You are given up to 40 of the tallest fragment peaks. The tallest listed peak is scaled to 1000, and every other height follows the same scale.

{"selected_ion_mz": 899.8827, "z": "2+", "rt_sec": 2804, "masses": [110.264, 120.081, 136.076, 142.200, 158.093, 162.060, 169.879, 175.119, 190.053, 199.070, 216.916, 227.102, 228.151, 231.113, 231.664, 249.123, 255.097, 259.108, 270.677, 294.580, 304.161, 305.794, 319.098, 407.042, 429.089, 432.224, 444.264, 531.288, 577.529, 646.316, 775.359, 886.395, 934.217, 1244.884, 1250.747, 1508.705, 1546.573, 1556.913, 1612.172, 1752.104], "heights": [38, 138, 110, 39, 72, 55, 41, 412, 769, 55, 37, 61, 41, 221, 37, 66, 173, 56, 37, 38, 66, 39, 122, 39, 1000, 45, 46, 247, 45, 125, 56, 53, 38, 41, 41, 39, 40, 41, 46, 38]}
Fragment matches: 190.053 b(1), 175.119 y(1), 531.288 y(4), 255.097 b(2)-CH4SO, 120.081 imm F, 646.316 y(5), 319.098 b(2), 158.093 y(1)-NH3, 304.161 y(2), 775.359 y(6), 162.060 a(1), 886.395 y(7)-NH3, 432.224 y(3)
Assignment: (+42.01)-M(+15.99)EFNNTTQEDVQER
Confidence: confident, 99%
Next best: none in contention
Mods: acetylation on the N-terminus and oxidation on M1; Elemental formula: C72H111N21O31S; Calculated mass: 1797.7476 Da; Precursor mass error: +1.8 ppm; Explained intensity: 50%; Protein match: Golgin subfamily B member 1 (GOLGB1, Q14789); Residues: 40-53; Organism: Homo sapiens; Measured neutral mass: 1797.751 Da; Residues whose order the peaks leave open: F3-Q8

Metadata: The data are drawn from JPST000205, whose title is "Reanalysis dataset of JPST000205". The sample was taken from Homo sapiens. Quantitative proteomics comparing a metastatic clone of the colorectal cancer cell line HCT116 with its non-metastatic parent clone. Samples were iTRAQ 4-plex labelled (metastatic: 116/117. The sample: strain: HCT116; material: cells; health: colorectal cancer; itraq mix: metastatic clone (116, 117) vs non-metastatic parent clone (114, 115). The digestion used trypsin. Instrument for these spectra: LTQ Orbitrap Velos.